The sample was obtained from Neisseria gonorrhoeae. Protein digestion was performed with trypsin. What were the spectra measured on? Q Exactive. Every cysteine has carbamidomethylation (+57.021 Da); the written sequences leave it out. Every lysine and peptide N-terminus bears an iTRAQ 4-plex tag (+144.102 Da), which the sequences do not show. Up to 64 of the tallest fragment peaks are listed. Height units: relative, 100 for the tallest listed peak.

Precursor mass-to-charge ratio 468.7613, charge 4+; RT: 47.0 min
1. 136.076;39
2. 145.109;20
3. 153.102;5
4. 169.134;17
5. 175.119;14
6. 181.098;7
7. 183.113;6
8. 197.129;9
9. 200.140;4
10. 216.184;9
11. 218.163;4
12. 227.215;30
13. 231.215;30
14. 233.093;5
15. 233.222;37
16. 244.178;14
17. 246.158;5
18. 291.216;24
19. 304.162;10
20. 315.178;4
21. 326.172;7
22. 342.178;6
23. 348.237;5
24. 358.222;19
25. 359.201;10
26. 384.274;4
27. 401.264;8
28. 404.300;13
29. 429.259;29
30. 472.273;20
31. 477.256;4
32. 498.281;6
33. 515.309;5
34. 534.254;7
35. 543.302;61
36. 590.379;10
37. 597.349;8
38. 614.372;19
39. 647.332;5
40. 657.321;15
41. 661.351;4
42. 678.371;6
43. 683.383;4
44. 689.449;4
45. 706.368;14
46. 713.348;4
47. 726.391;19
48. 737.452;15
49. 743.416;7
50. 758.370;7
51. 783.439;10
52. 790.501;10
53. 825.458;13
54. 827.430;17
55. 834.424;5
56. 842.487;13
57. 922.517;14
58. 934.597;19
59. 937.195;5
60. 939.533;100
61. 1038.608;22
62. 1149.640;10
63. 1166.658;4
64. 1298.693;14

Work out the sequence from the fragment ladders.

Precursor at m/z 468.7613 and 4+, hence neutral mass 1871.016 Da.

y series | from C-terminus | start H2O + H+ (19.018):
y1 175.119: +156.101 = R
y3 359.201: +184.082 = a gap that could be P + S
y4 515.309: +156.108 = R
y5 614.372: +99.063 = V
y6 743.416: +129.044 = E
y7 842.487: +99.071 = V
y8 939.533: +97.046 = P
y9 1038.608: +99.075 = V
y10 1166.658: +128.050 = Q
Interval from the last y ion to the full peptide (MH+): 705.37 = residues left unassigned

Beginning at a proton (1.007), read the b ions from the N-terminus:
b1 244.178: +243.171 = V with the terminal +144.10
b(n) 358.222: +114.044 = perhaps N, or G + G
b(n) 429.259: +71.037 = A
b(n) 543.302: +114.043 = N
b(n) 706.368: +163.066 = Y
b(n) 834.424: +128.056 = Q

These steps get as far as V[114.044]ANYQVPVEVR[184.082]R, leaving the gaps open.

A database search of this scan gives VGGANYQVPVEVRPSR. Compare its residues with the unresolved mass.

114.044 = GG (calculated 114.043)
184.082 = PS (calculated 184.085)
Whole peptide: calculated 1871.014 Da, measured 1871.016.

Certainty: 99%
Peaks accounted for: 136.076 (imm. Y), 145.109 (tag ion), 169.134 (internal-VP-CO), 175.119 (y1), 197.129 (internal-VP), 216.184 (a1), 244.178 (b1), 326.172 (internal-PVE), 342.178 (y3-NH3), 358.222 (b3), 359.201 (y3), 401.264 (a4), 429.259 (b4), 498.281 (y4-NH3), 515.309 (y4), 543.302 (b5), 597.349 (y5-NH3), 614.372 (y5), 678.371 (a6), 706.368 (b6), 726.391 (y6-NH3), 743.416 (y6), 825.458 (y7-NH3), 834.424 (b7), 842.487 (y7), 922.517 (y8-NH3), 939.533 (y8), 1038.608 (y9), 1149.640 (y10-NH3), 1166.658 (y10)